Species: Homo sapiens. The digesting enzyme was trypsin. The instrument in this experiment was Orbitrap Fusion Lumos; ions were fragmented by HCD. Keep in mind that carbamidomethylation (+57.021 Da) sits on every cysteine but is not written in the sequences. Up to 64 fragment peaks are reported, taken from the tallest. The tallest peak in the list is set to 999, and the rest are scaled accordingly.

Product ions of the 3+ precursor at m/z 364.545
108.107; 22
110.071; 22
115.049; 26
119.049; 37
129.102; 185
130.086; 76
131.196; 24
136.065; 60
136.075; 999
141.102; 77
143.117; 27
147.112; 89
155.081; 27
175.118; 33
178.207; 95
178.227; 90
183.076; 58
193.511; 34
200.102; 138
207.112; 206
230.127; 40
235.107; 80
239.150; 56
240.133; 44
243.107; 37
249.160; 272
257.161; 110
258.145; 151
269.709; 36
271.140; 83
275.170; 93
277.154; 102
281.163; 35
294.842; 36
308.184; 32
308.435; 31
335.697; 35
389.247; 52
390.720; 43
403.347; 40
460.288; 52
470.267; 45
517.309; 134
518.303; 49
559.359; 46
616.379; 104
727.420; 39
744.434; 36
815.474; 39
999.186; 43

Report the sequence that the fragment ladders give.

The precursor is at m/z 364.545, its charge is 3+, and its neutral mass is 1090.613 Da.

y series, read from the C-terminus, starting from water plus a proton (19.018):
y1 147.112: +128.094 = K
y2 275.170: +128.058 = Q
y? 517.309: +242.139 = a mass that would fit E + L/I, or K + N
y? 616.379: +99.070 = V
y? 744.434: +128.055 = Q
y? 815.474: +71.040 = A
What remains between the final y ion and the whole peptide (MH+)? 276.15 = a mass that would fit L/I + Y

What the steps support is {276.15}AQV{242.139}QK; they leave the rest open.

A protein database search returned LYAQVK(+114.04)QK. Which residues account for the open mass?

276.15 Da is LY, whose residues add up to 276.147.
242.139 Da is K(+114.04), whose residues add up to 242.138.
The whole peptide comes to 1090.613 Da, against 1090.613 measured.

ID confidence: very strong
Interpreted peaks: [(129.102, "y(1)-H2O+"), (130.086, "y(1)-NH3+"), (136.075, "imm. Y"), (147.112, "y(1)+"), (200.102, "internal AQ"), (207.112, "internal YA-CO"), (235.107, "internal YA"), (249.160, "a(2)+"), (257.161, "y(2)-H2O+"), (258.145, "y(2)-NH3+"), (275.170, "y(2)+"), (277.154, "b(2)+"), (517.309, "y(3)+"), (616.379, "y(4)+"), (744.434, "y(5)+"), (815.474, "y(6)+")]